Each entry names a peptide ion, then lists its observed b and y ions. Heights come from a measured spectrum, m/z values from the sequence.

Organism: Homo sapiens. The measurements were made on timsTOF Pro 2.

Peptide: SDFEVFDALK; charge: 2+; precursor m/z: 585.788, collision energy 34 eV
350.135 608 b3
446.261 299 y4
578.246 494 b5
593.329 422 y5
692.398 628 y6
821.440 999 y7
968.509 906 y8

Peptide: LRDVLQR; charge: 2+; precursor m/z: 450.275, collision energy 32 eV
303.178 405 y2
385.219 999 b3
416.262 685 y3
484.288 363 b4
515.330 471 y4
597.372 660 b5
630.357 528 y5
725.430 388 b6

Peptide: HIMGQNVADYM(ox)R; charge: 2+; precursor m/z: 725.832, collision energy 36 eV
251.150 999 b2
382.191 666 b3
485.218 295 y3
567.271 615 b5
671.282 666 y5
681.314 807 b6
780.382 115 b7
851.419 410 b8
966.446 563 b9
1012.452 653 y8
1069.473 474 y9
1200.514 128 y10

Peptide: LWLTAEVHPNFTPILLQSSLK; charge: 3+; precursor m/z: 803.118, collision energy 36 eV
300.171 999 b2
434.261 721 y4
499.816 481 y9++
562.320 564 y5
788.488 537 y7
947.525 416 y17++
998.049 462 y18++
998.624 860 y9
1054.591 629 y19++
1147.631 694 y20++
1246.741 185 y11
1457.836 398 y13

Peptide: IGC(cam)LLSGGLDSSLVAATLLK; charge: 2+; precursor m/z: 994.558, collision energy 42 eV
260.197 340 y2
331.143 437 b3
373.281 534 y3
444.228 659 b4
474.329 291 y4
545.366 548 y5
557.312 999 b5
616.403 444 y6
644.344 638 b6
701.365 500 b7
715.471 805 y7
758.387 340 b8
871.471 146 b9
915.587 493 y9
986.498 645 b10
1002.619 638 y10
1073.530 361 b11
1117.646 680 y11
1160.562 139 b12
1230.730 270 y12
1287.752 160 y13
1344.773 305 y14
1372.714 215 b14
1431.805 173 y15
1514.788 375 b16
1544.889 62 y16